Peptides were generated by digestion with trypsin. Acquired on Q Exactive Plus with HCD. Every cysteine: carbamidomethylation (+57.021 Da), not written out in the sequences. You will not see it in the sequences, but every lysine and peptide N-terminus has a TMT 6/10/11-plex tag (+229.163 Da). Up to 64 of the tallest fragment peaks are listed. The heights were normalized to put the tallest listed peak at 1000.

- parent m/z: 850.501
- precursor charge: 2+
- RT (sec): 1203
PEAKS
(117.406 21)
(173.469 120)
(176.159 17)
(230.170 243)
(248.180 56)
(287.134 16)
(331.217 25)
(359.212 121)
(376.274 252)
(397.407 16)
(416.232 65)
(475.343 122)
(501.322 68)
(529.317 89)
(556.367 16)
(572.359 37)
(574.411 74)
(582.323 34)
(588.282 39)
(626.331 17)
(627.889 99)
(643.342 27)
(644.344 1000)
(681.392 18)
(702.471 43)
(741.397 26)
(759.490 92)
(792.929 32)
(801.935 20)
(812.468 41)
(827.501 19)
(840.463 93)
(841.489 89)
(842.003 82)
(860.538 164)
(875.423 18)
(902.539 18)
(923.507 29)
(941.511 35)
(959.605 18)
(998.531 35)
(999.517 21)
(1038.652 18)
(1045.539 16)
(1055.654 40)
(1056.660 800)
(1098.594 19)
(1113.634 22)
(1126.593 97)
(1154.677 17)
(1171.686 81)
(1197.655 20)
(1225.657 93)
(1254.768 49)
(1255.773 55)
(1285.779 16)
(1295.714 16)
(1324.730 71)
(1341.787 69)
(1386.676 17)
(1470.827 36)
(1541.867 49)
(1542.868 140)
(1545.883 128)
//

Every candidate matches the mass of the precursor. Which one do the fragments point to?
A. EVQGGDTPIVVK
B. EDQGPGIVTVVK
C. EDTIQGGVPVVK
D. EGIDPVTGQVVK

D
b and y ions that find a matching peak: 9 for A, 8 for B, 8 for C and 21 for D.

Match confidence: high, 99%
Fragment annotation: intact tag at 230.170; int(TGQ) at 287.134; a1 at 331.217; b1 at 359.212; y1 at 376.274; b2 at 416.232; y2 at 475.343; a3 at 501.322; b3 at 529.317; y3 at 574.411; int(PVTGQV) at 582.323; b4-18 at 626.331; b4 at 644.344; y4 at 702.471; b5 at 741.397; y5 at 759.490; a6 at 812.468; b6 at 840.463; parent-18(2+) at 841.489; y6 at 860.538; b7-18 at 923.507; b7 at 941.511; y7 at 959.605; b8 at 998.531; y8-18 at 1038.652; y8 at 1056.660; a9 at 1098.594; b9 at 1126.593; y9 at 1171.686; b10 at 1225.657; b11 at 1324.730; y11 at 1341.787